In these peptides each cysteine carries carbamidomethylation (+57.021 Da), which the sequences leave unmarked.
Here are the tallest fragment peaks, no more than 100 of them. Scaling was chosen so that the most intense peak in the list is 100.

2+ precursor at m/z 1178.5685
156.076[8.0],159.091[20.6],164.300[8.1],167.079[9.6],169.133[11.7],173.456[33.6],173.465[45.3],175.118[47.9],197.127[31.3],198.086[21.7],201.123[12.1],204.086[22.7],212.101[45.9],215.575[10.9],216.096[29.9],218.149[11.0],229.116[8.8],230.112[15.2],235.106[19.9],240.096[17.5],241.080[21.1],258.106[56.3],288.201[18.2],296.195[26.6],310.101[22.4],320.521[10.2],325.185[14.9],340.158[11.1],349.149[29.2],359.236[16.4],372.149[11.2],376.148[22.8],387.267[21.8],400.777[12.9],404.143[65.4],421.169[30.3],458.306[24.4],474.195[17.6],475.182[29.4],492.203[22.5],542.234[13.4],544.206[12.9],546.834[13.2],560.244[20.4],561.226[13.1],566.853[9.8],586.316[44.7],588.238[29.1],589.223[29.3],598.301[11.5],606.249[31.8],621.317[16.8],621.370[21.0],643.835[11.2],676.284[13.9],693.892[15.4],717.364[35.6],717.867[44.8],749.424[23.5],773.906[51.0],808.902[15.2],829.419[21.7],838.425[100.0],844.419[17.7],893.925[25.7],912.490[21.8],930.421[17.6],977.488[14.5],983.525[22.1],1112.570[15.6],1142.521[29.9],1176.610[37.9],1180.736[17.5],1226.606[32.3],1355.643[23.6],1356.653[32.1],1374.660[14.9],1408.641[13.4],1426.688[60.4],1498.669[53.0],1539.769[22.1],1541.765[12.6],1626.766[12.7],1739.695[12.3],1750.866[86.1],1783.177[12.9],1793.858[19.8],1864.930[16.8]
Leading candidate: QEYANPNLAENEAYQYAVIR (0.99)
Calculated mass: 2355.1131 Da
Matched intensity: 42%
Bond coverage: 17 of 19
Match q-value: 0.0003
Stretches of unproven order: Q1-E2, P6-N7
Matched peaks:
1750.866  y15
404.143  b3-NH3
1426.688  y12
258.106  b2
175.118  y1
1226.606  y10
1356.653  y11 M+1
606.249  b5
421.169  b3
475.182  b4-NH3
589.223  b5-NH3
349.149  int. YAN
588.238  b5-H2O
458.306  y4
1355.643  y11
749.424  y6
492.203  b4
983.525  y8
1539.769  y13
912.490  y7
387.267  y3
241.080  b2-NH3
621.370  y5
288.201  y2
474.195  b4-H2O
930.421  b8
240.096  b2-H2O
1864.930  y16
1112.570  y9
230.112  a2
325.185  int. PNL

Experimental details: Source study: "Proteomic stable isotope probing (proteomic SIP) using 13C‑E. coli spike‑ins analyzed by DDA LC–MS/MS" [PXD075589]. Sample details: organism: mouse gut microbiome with Escherichia coli spike-in; material: feces peptides spiked with E. coli peptides; treatment: 13C-labeled E. coli peptide spike-in; dose: 50 atom% 13C. The peptides come from proteins digested with trypsin. Instrument and fragmentation method: Orbitrap Fusion, HCD.